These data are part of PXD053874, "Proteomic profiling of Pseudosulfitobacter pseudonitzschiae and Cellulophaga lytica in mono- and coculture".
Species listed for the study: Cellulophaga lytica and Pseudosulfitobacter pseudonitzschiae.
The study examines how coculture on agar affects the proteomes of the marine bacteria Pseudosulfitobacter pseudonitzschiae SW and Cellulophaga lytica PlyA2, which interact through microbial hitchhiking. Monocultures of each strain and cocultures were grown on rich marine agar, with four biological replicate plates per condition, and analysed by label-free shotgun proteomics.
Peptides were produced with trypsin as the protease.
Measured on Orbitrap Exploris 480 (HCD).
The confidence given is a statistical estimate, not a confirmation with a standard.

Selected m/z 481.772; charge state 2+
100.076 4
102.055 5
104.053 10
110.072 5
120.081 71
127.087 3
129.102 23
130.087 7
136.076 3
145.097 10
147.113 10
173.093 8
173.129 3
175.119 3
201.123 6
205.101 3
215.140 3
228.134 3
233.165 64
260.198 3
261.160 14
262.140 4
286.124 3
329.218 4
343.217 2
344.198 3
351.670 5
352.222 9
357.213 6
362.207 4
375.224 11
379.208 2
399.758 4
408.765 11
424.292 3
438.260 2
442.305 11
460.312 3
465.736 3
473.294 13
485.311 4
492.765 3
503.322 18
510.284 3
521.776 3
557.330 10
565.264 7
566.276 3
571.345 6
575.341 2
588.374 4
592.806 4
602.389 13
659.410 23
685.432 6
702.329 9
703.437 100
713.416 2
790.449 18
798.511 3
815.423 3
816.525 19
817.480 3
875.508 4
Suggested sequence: ATMAQSLIK
How sure: almost certain
Mods: none
Chemical formula: C41H75N11O13S
Cleavages seen: 6 of 8
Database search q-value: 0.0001
Order not fixed by the main ion series: A1-T2, S6-L7
Peak identities: 104.053 [M immonium] | 129.102 [y1-H2O] | 130.087 [y1-NH3] | 145.097 [a2] | 147.113 [y1] | 173.093 [b2] | 260.198 [y2] | 286.124 [b3-H2O] | 442.305 [y4-H2O] | 460.312 [y4] | 571.345 [y5-NH3] | 588.374 [y5] | 659.410 [y6] | 790.449 [y7]
Probable second peptide in the scan: FLTVKLDK (2+, m/z 482.30): 261.160 [b2] | 262.140 [y2] | 362.207 [b3] | 375.224 [y3] | 503.322 [y4] | 602.389 [y5] | 703.437 [y6] | 816.525 [y7] | 817.480 [b7]